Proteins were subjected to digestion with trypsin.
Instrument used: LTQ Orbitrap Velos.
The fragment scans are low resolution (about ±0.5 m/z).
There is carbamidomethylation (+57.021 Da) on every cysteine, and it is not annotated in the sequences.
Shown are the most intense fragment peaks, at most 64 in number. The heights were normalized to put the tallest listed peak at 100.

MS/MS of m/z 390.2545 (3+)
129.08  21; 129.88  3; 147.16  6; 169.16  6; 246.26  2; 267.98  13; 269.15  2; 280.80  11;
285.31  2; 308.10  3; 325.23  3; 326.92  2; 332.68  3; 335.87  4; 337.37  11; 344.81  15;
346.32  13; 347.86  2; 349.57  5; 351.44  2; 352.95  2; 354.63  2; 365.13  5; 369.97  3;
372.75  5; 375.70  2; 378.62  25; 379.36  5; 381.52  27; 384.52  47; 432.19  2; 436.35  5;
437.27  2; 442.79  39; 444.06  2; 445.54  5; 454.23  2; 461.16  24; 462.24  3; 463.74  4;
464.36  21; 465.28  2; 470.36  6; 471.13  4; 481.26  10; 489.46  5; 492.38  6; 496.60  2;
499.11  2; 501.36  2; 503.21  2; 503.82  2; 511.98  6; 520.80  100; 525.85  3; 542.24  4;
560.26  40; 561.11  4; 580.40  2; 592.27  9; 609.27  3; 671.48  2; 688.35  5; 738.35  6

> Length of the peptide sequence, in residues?
Length: 11 residues.

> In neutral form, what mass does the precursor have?
Multiplying (m/z − 1.00728) by 3 gives a neutral mass of 1167.742 Da.

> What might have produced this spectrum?
KGVPVKVTNVK, probability 99%

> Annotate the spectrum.
147.16 -> y1 | 461.16 -> y4 | 560.26 -> y5 | 280.80 -> y5++ | 688.35 -> y6 | 344.81 -> y6++ | 442.79 -> y8++ | 492.38 -> y9++ | 520.80 -> y10++ | 481.26 -> b5 | 609.27 -> b6 | 129.08 -> y1-H2O | 267.98 -> b3-NH3 | 384.52 -> precursor-H2O+++ | 561.11 -> y5 iso1

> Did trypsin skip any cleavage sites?
The number of missed sites is 2: after K1 and K6.

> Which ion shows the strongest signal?
m/z 520.80 = y10++; the last 10 residues (GVPVKVTNVK), charge 2+.